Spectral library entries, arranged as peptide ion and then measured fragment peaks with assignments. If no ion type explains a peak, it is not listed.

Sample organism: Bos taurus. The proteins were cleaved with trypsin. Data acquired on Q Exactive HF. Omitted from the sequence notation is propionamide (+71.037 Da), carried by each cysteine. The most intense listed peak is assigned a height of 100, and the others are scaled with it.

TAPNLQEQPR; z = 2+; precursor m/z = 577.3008
145.097 23 a2
173.092 9 b2
175.119 11 y1
212.103 38 int. PN
272.171 16 y2
325.188 11 int. PNL
491.257 100 y8^2+
529.275 21 y4
657.331 17 y5
770.408 23 y6
884.446 11 y7
981.515 21 y8
Match confidence: secure